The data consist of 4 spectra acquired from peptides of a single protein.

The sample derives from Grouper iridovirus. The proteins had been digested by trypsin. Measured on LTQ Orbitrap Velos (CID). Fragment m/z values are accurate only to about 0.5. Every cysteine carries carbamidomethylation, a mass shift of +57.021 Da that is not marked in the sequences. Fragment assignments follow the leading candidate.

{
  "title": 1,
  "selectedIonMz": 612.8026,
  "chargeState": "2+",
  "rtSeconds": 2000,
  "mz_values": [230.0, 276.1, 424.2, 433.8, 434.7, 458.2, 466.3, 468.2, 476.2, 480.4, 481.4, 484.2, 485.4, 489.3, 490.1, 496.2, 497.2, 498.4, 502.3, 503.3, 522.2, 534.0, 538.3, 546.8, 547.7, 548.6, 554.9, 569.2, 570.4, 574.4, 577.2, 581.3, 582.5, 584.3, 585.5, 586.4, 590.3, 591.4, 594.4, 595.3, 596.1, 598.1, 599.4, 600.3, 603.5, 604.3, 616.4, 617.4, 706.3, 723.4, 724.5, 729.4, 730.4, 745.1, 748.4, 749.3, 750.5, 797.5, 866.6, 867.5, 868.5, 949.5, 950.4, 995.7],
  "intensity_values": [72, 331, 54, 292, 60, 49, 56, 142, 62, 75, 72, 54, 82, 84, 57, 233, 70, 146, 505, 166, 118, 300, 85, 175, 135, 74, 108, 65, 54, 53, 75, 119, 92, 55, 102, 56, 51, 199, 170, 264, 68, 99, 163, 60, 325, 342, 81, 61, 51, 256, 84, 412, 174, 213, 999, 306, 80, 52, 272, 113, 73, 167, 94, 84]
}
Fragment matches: 276.1 [y2 +TR]; 502.3 [y4 +PE]; 616.4 [y5 +N]; 729.4 [y6 +L]; 866.6 [y7 +H]; 433.8 [y7^2]; 498.4 [y8^2 +E]; 534.0 [y9^2 +A]; 230.0 [b3 +SAA]; 496.2 [b5 +EH]; 723.4 [b7 +LN]; 949.5 [b9 +PE]; 484.2 [y4-H2O]; 591.4 [b6-H2O]; 706.3 [b7-NH3]; 468.2 [a5]; 581.3 [a6]; 604.3 [precursor-H2O^2]; 497.2 [b5 M+1]; 503.3 [y4 M+1]; 724.5 [b7 M+1]; 730.4 [y6 M+1]; 867.5 [y7 M+1]; 950.4 [b9 M+1]
Possible sequences: {"SAAEHLNPETR": 0.99}

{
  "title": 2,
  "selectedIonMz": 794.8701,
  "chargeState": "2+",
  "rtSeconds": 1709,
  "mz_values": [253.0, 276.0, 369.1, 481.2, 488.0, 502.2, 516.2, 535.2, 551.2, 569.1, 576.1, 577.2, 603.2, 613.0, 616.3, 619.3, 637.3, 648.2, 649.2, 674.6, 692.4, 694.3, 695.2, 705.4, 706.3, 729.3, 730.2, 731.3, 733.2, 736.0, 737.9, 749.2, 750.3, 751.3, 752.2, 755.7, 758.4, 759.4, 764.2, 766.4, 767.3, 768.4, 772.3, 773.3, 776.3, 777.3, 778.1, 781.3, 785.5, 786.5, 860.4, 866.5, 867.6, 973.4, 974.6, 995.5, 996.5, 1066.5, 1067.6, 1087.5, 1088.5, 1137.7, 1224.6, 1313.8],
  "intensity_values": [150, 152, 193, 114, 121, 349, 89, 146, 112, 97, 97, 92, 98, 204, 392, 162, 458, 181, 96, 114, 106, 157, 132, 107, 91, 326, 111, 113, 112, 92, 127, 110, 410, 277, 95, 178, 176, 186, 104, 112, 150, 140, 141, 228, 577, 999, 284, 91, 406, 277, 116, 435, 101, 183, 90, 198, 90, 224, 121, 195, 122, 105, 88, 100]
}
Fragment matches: 502.2 [y4]; 616.3 [y5 +N]; 729.3 [y6 +L]; 866.5 [y7 +H]; 995.5 [y8 +E]; 1066.5 [y9 +A]; 1137.7 [y10 +A]; 1224.6 [y11 +S]; 613.0 [y11^2]; 694.3 [y12^2 +Y]; 737.9 [y13^2 +S]; 860.4 [b8]; 973.4 [b9 +L]; 1087.5 [b10 +N]; 705.4 [b7-H2O]; 785.5 [precursor-H2O^2]; 730.2 [y6 M+1]; 867.6 [y7 M+1]; 974.6 [b9 M+1]; 996.5 [y8 M+1]; 1067.6 [y9 M+1]; 1088.5 [b10 M+1]
Possible sequences: {"NSYSAAEHLNPETR": 0.99}

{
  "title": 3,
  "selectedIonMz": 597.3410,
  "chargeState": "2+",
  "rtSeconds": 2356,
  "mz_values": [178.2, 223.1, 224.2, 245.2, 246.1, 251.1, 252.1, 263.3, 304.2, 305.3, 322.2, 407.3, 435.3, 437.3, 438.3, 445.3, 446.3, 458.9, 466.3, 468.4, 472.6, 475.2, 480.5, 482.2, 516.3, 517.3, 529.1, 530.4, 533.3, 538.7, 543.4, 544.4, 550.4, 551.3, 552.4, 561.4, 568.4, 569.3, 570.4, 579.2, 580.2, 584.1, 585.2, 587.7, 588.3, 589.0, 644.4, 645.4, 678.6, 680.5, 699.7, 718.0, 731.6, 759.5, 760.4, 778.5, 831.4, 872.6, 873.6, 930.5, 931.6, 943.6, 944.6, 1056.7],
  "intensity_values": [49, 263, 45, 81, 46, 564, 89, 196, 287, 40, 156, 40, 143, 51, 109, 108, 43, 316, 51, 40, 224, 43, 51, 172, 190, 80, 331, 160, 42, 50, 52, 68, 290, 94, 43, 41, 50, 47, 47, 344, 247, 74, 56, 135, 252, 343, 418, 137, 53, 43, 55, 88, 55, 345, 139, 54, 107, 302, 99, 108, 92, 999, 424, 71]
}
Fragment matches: 445.3 [y4]; 516.3 [y5 +A]; 644.4 [y6 +K]; 759.5 [y7 +D]; 872.6 [y8 +I]; 943.6 [y9 +A]; 472.6 [y9^2]; 1056.7 [y10 +L]; 529.1 [y10^2]; 251.1 [b2 +HL]; 322.2 [b3 +A]; 435.3 [b4 +I]; 550.4 [b5 +D]; 304.2 [b3-H2O]; 533.3 [b5-NH3]; 731.6 [b7-H2O]; 223.1 [a2]; 407.3 [a4]; 778.5 [a8]; 588.3 [precursor-H2O^2]; 446.3 [y4 M+1]; 517.3 [y5 M+1]; 551.3 [b5 M+1]; 645.4 [y6 M+1]; 760.4 [y7 M+1]; 873.6 [y8 M+1]; 944.6 [y9 M+1]
Possible sequences: {"HLAIDKAGNVR": 0.99}

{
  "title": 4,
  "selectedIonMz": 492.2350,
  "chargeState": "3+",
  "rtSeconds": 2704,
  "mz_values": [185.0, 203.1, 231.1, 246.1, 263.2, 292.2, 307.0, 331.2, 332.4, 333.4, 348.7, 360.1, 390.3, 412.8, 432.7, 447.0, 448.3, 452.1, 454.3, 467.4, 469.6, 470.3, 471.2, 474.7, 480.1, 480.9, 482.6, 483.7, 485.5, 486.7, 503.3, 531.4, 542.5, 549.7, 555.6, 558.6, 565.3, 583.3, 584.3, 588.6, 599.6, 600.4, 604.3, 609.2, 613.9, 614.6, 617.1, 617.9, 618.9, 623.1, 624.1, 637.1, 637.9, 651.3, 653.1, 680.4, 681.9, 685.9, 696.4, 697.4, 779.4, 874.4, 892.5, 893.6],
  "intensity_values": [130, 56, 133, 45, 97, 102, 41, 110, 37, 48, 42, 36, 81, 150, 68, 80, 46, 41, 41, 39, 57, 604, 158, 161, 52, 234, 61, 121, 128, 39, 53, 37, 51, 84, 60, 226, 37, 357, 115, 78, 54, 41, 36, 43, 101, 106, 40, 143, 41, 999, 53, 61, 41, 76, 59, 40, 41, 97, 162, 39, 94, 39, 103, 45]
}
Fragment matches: 470.3 [y3 +YCK]; 583.3 [y4 +L]; 292.2 [y4^2]; 696.4 [y5 +I]; 348.7 [y5^2]; 412.8 [y6^2 +K]; 558.6 [y8^2 +QY]; 623.1 [y9^2 +E]; 680.4 [y10^2 +D]; 231.1 [b2 +DD]; 360.1 [b3 +E]; 651.3 [b5 +QY]; 779.4 [b6 +K]; 390.3 [b6^2]; 892.5 [b7 +I]; 503.3 [b8^2 +L]; 565.3 [y4-H2O]; 613.9 [y9-H2O^2]; 874.4 [b7-H2O]; 584.3 [y4 M+1]; 697.4 [y5 M+1]; 893.6 [b7 M+1]
Possible sequences: {"DDEQYKILYCK": 0.99}

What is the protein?
Fibroblast growth factor 22 (GIV78, Q5GAD8).

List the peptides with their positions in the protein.
DDEQYKILYCK (20-30), NSYSAAEHLNPETR (106-119), SAAEHLNPETR (109-119), HLAIDKAGNVR (123-133).

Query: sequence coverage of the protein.
Residues covered: 36; residues in the protein: 152; coverage: 24%.